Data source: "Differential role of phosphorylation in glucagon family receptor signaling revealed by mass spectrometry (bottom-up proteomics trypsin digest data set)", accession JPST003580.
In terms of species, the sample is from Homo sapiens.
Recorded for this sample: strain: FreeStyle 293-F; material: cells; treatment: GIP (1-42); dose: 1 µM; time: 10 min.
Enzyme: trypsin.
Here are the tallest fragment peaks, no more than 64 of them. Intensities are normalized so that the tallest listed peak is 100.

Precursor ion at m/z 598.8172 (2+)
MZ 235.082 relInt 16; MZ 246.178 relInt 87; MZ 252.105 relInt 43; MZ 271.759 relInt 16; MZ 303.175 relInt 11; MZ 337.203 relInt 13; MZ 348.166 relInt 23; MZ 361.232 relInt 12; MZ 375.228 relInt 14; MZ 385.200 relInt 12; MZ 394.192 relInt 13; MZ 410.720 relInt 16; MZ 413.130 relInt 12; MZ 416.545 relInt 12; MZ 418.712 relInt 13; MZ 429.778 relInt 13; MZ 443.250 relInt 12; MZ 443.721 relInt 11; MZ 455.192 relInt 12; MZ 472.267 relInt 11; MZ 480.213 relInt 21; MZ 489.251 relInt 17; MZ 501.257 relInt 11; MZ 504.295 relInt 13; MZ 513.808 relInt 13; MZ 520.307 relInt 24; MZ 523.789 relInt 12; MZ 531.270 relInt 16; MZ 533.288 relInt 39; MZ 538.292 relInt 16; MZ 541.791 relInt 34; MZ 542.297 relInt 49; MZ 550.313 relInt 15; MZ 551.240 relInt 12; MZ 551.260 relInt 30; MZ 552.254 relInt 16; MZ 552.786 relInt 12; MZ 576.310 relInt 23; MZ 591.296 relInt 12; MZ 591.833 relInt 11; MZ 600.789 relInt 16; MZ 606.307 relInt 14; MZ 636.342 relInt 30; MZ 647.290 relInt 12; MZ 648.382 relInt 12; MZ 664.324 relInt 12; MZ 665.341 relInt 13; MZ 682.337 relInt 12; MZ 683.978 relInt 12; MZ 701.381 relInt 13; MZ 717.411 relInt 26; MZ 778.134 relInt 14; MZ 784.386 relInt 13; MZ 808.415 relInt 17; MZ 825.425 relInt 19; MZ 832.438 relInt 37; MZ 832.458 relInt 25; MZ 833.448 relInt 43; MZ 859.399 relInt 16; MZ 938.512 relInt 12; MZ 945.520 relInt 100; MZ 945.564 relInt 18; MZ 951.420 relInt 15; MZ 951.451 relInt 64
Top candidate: [Carbamidomethyl]-GHLDALTADVK
Probability correct: 65%
Alternatives: GH[Carbamidomethyl]LDALTADVK (confidence 15%)
Ion assignments for the first candidate:
246.178 → y2+
533.288 → y5+
717.411 → y7+
832.438 → y8+
945.520 → y9+
541.791 → y10++
252.105 → b2+
480.213 → b4+
551.260 → b5+
664.324 → b6+
418.712 → b8++
951.451 → b9+
337.203 → a3+
636.342 → a6+